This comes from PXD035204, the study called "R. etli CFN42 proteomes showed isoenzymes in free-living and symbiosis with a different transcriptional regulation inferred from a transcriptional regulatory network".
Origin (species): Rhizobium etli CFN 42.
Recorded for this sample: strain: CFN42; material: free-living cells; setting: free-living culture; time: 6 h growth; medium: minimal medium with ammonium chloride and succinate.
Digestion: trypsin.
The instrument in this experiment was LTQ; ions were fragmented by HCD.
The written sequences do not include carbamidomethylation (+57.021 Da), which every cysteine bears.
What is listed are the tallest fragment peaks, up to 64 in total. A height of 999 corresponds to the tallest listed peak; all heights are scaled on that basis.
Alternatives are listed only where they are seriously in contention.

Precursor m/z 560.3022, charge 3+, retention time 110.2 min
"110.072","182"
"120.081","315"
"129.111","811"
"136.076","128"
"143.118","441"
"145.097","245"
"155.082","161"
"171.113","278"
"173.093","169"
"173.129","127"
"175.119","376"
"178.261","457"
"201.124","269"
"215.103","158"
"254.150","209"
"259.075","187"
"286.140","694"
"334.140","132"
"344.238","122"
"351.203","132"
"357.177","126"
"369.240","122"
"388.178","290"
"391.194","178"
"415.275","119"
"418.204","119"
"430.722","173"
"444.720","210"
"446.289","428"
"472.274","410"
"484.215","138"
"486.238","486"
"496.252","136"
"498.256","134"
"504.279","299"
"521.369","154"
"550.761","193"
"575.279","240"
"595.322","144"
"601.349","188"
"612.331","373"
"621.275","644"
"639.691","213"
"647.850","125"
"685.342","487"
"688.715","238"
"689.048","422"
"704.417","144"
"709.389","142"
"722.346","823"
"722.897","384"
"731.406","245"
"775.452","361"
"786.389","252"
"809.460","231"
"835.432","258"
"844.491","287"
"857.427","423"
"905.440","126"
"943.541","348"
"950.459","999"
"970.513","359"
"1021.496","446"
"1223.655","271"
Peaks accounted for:
| m/z | ion |
|---|---|
| 175.119 | y(1) +R |
| 685.342 | y(5) |
| 786.389 | y(6) +T |
| 857.427 | y(7) +A |
| 970.513 | y(8) +I |
| 1223.655 | y(11) +PGV |
| 612.331 | y(11)++ |
| 647.850 | y(12)++ +A |
| 215.103 | b(2) +VN(deam) |
| 286.140 | b(3) +A |
| 709.389 | b(8) |
| 254.150 | int(PGV) |
| 357.177 | int(N(deam)AVA) |
| 110.072 | imm H |
| 120.081 | imm F |
Proposed sequence: VN(deam)AVAPGVIATPFHER 98%
Mods: deamidation on N2 | Formula: C76H119N21O22 | Monoisotopic mass: 1677.8839 Da | Mass error: +0.5 ppm | Backbone bonds with an ion: 9 of 15 | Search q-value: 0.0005 | Protein match: Probable dehydrogenase/reductase protein (RHE_PE00207, Q2K0J6) | Position in protein: 194-209 | Organism: Rhizobium etli | Precursor neutral mass: 1677.885 Da | Residues whose order the peaks leave open: V1-N2, P6-V8, P12-E15